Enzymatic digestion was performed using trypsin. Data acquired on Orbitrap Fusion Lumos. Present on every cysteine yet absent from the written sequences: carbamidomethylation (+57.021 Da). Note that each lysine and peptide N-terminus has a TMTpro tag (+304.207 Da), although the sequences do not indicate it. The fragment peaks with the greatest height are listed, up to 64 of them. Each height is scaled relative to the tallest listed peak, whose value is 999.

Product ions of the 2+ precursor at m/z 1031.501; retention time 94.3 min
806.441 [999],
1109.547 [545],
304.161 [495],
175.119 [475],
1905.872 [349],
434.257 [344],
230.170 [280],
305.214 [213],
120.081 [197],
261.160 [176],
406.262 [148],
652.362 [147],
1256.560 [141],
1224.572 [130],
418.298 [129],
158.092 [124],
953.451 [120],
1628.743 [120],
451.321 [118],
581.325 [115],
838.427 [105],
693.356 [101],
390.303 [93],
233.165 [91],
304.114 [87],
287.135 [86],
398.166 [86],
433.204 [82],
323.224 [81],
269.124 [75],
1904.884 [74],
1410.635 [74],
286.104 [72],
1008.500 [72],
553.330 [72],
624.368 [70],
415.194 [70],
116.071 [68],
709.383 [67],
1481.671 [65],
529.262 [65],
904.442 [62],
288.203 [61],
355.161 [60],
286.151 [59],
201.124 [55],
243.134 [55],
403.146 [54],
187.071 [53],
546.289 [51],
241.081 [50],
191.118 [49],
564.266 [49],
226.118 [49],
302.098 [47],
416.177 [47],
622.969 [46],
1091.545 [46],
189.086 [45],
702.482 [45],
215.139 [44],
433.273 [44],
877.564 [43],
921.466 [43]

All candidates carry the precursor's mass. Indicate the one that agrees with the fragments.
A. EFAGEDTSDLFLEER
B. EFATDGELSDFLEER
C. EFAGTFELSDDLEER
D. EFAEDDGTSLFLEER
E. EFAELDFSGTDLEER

A, which is EFAGEDTSDLFLEER. In terms of matched b and y ions, the counts are 20 for A, 12 for B, 11 for C, 13 for D and 10 for E.

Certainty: very high
Explained peaks:
m/z 120.081: immonium F
m/z 158.092: y1-NH3
m/z 175.119: y1
m/z 187.071: int GE
m/z 189.086: int TS
m/z 215.139: int LE-CO
m/z 233.165: int LF-CO
m/z 243.134: int LE
m/z 261.160: int LF
m/z 286.104: int DTS-H2O
m/z 286.151: y2-H2O
m/z 287.135: y2-NH3
m/z 302.098: int GED
m/z 304.114: int DTS
m/z 304.161: y2
m/z 305.214: intact tag
m/z 403.146: int GEDT
m/z 406.262: a1
m/z 415.194: y3-H2O
m/z 416.177: y3-NH3
m/z 433.204: y3
m/z 434.257: b1
m/z 529.262: y4-NH3
m/z 546.289: y4
m/z 553.330: a2
m/z 581.325: b2
m/z 624.368: a3
m/z 652.362: b3
m/z 693.356: y5
m/z 709.383: b4
m/z 806.441: y6
m/z 838.427: b5
m/z 904.442: y7-NH3
m/z 921.466: y7
m/z 953.451: b6
m/z 1008.500: y8
m/z 1091.545: y9-H2O
m/z 1109.547: y9
m/z 1224.572: y10
m/z 1256.560: b9
m/z 1410.635: y12
m/z 1481.671: y13
m/z 1628.743: y14